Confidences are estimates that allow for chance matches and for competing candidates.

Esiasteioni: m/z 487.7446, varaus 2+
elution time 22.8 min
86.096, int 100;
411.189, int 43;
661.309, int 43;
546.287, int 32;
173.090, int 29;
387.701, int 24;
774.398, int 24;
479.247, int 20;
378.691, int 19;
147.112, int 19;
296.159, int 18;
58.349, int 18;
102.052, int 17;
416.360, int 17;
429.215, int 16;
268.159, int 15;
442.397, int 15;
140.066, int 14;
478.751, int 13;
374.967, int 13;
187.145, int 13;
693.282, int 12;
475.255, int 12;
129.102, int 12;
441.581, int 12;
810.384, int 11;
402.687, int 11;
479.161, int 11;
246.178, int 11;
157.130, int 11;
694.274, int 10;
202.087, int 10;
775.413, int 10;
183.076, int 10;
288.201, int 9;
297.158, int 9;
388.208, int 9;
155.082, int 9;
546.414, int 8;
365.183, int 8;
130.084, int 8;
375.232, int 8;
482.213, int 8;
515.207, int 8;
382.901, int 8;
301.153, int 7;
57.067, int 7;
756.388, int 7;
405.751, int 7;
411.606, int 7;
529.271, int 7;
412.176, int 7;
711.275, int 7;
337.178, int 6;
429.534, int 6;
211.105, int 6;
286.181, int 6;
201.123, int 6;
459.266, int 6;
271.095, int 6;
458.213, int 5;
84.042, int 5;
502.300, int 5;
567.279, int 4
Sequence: EALDANDVK - 0.99
Modifications: none
Theoretical neutral mass: 973.4716 Da
Precursor mass error: +3.1 ppm
Matched intensity: 52%
Backbone bonds with an ion: 6 of 8
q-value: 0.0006
Source protein: Extracellular solute-binding protein (rbsB-2, I3R826)
Residues: 224-232
Stretches of unproven order: E1-A2, N6-D7
Matched peaks:
86.096, int 100 Imm-L/I;
411.189, int 43 b4-H2O;
661.309, int 43 y6;
546.287, int 32 y5;
173.090, int 29 a2;
387.701, int 24 y7 2+;
774.398, int 24 y7;
479.247, int 20 n/a;
378.691, int 19 y7-H2O 2+;
147.112, int 19 y1;
296.159, int 18 b3-H2O;
58.349, int 18 n/a;
102.052, int 17 a1;
416.360, int 17 n/a;
429.215, int 16 n/a;
268.159, int 15 n/a;
442.397, int 15 n/a;
140.066, int 14 n/a;
478.751, int 13 n/a;
374.967, int 13 n/a;
187.145, int 13 n/a;
693.282, int 12 n/a;
475.255, int 12 y4;
129.102, int 12 y1-H2O;
441.581, int 12 n/a;
810.384, int 11 n/a;
402.687, int 11 n/a;
479.161, int 11 n/a;
246.178, int 11 y2;
157.130, int 11 n/a;
694.274, int 10 n/a;
202.087, int 10 n/a;
775.413, int 10 n/a;
183.076, int 10 b2-H2O;
288.201, int 9 n/a;
297.158, int 9 n/a;
388.208, int 9 n/a;
155.082, int 9 n/a;
546.414, int 8 n/a;
365.183, int 8 n/a;
130.084, int 8 y1-NH3;
375.232, int 8 n/a;
482.213, int 8 b5-H2O;
515.207, int 8 n/a;
382.901, int 8 n/a;
301.153, int 7 n/a;
57.067, int 7 n/a;
756.388, int 7 y7-H2O;
405.751, int 7 n/a;
411.606, int 7 n/a;
529.271, int 7 y5-NH3;
412.176, int 7 n/a;
711.275, int 7 n/a;
337.178, int 6 n/a;
429.534, int 6 n/a;
211.105, int 6 n/a;
286.181, int 6 a3;
201.123, int 6 n/a;
459.266, int 6 n/a;
271.095, int 6 n/a;
458.213, int 5 y4-NH3;
84.042, int 5 n/a;
502.300, int 5 n/a;
567.279, int 4 n/a

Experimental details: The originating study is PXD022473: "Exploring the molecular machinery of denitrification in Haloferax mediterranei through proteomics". Taxonomy: Haloferax mediterranei ATCC 33500. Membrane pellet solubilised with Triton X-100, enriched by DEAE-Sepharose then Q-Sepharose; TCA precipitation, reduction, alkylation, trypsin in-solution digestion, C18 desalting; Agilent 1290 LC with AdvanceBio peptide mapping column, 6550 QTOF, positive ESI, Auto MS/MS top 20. Recorded for this sample: strain: R-4 (ATCC 33500); material: membrane fraction (detergent micelles); genotype: wild type; treatment: anaerobic with 50 mM nitrate (denitrifying); time: 6 days anaerobic incubation; medium: 20% salt water with 0.5% yeast extract; extract: Triton X-100 solubilised membrane proteins; method: reversed-phase peptide LC, positive ESI QTOF, Auto MS/MS. Enzymatic digestion was performed using trypsin. For these spectra the fragmentation method was CID.